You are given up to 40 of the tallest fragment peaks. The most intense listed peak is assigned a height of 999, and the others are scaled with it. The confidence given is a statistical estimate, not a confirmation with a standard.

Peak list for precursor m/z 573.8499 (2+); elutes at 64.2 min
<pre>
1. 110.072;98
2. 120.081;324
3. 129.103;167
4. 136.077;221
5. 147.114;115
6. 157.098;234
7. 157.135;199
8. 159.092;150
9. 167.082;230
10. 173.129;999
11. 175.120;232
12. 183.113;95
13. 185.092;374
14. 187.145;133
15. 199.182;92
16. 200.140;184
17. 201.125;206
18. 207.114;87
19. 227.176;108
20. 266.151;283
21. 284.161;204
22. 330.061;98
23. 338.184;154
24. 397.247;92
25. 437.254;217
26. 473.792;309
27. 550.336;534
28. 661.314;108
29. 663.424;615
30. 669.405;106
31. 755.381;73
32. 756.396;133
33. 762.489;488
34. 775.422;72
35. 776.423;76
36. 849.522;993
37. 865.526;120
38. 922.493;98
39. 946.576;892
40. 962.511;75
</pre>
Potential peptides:
1. SLPSVLLVYR | 99%
Modifications: none
Molecular formula: C54H91N13O14
Mass error: +3.8 ppm
Intensity explained: 76%
Cleavages seen: 8 of 9
Protein: Mitochondrial 2-oxodicarboxylate carrier 1 (ODC1, Q03028)
Protein positions: 256-265
Observed mass: 1145.685 Da
Peptide ends: one end was not made by the enzyme
Peaks accounted for: 136.077 -> immonium Y, 157.098 -> internal-PS-CO, 167.082 -> internal-PS-H2O, 173.129 -> a2, 175.120 -> y1, 183.113 -> b2-H2O, 185.092 -> internal-PS, 199.182 -> internal-LL-CO, 201.125 -> b2, 227.176 -> internal-LL, 266.151 -> internal-PSV-H2O, 284.161 -> internal-PSV, 338.184 -> y2, 397.247 -> internal-LPSV, 437.254 -> y3, 473.792 -> y8^2, 550.336 -> y4, 663.424 -> y5, 762.489 -> y6, 849.522 -> y7, 946.576 -> y8

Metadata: The material is from Saccharomyces cerevisiae. Sample conditions: material: mitochondria; genotype: wild type; method: Orbitrap Exploris 480, DDA positive mode. Digestion: trypsin. The method of fragmentation was HCD.